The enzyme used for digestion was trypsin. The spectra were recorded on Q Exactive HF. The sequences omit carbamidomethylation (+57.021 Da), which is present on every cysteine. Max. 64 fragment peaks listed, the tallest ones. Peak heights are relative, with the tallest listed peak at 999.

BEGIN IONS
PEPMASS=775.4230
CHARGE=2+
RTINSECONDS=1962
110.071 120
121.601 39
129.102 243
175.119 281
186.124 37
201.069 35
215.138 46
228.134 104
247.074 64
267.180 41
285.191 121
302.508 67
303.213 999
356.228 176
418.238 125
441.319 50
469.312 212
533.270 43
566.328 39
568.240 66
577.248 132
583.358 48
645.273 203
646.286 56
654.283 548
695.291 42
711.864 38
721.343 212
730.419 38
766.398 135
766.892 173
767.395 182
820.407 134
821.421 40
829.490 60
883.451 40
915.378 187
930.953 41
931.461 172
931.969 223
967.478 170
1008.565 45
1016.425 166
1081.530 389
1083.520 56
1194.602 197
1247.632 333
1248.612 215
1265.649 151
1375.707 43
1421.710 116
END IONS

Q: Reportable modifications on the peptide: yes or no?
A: The answer is no.

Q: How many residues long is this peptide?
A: 14 residues in total.

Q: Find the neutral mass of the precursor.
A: 1548.831 Da, which is the difference m/z − 1.00728 multiplied by 2.

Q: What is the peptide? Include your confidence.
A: KGVAINFVTSDDKR - 99%

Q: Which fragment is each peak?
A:
m/z 175.119: y1
m/z 303.213: y2
m/z 418.238: y3
m/z 533.270: y4
m/z 721.343: y6
m/z 820.407: y7
m/z 967.478: y8
m/z 1081.530: y9
m/z 1194.602: y10
m/z 1265.649: y11
m/z 1421.710: y13
m/z 186.124: b2
m/z 285.191: b3
m/z 356.228: b4
m/z 469.312: b5
m/z 583.358: b6
m/z 730.419: b7
m/z 829.490: b8
m/z 1247.632: b12
m/z 1375.707: b13
m/z 1248.612: y11-NH3
m/z 267.180: b3-H2O
m/z 566.328: b6-NH3
m/z 441.319: a5
m/z 766.892: parent-NH3 2+
m/z 228.134: IN internal
m/z 767.395: parent-NH3 2+ iso1